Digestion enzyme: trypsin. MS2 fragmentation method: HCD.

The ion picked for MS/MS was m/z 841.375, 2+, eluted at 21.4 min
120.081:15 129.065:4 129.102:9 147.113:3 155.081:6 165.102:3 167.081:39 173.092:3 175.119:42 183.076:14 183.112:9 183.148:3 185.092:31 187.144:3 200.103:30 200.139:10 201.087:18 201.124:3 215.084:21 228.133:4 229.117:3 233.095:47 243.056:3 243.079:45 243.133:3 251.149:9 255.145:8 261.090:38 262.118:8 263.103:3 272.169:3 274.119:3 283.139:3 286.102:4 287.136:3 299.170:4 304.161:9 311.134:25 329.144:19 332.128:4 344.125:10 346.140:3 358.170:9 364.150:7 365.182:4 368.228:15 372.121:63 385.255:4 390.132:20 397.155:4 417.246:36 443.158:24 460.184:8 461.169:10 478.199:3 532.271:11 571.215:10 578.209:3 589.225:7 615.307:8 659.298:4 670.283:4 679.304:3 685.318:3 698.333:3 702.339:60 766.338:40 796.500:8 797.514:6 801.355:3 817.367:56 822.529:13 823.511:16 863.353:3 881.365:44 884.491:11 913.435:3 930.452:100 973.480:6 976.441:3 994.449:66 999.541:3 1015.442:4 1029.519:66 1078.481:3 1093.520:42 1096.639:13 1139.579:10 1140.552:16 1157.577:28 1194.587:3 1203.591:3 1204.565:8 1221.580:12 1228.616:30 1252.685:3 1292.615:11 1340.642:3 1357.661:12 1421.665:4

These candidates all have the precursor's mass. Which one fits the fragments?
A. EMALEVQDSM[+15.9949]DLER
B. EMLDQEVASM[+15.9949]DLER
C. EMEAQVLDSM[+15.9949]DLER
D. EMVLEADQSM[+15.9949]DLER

Answer: C

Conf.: almost certain
Fragment assignments: 173.092 is internal EA-CO | 175.119 is y1+ | 183.076 is internal EA-H2O | 200.103 is internal AQ | 200.139 is internal QV-CO | 201.087 is internal EA | 201.124 is internal LD-CO | 228.133 is internal QV | 229.117 is internal LD | 233.095 is a2+ | 243.079 is b2-H2O+ | 243.133 is internal LE | 261.090 is b2+ | 287.136 is y2-NH3+ | 299.170 is internal AQV | 304.161 is y2+ | 311.134 is internal EAQ-H2O | 329.144 is internal EAQ | 332.128 is internal MEA | 372.121 is b3-H2O+ | 390.132 is b3+ | 417.246 is y3+ | 443.158 is b4-H2O+ | 460.184 is internal MEAQ | 461.169 is b4+ | 532.271 is y4+ | 571.215 is b5-H2O+ | 589.225 is b5+ | 615.307 is y5-CH4SO+ | 670.283 is b6-H2O+ | 679.304 is y5+ | 702.339 is y6-CH4SO+ | 766.338 is y6+ | 817.367 is y7-CH4SO+ | 863.353 is y7-H2O+ | 881.365 is y7+ | 930.452 is y8-CH4SO+ | 976.441 is y8-H2O+ | 994.449 is y8+ | 1029.519 is y9-CH4SO+ | 1093.520 is y9+ | 1157.577 is y10-CH4SO+ | 1221.580 is y10+ | 1228.616 is y11-CH4SO+ | 1292.615 is y11+ | 1357.661 is y12-CH4SO+ | 1421.665 is y12+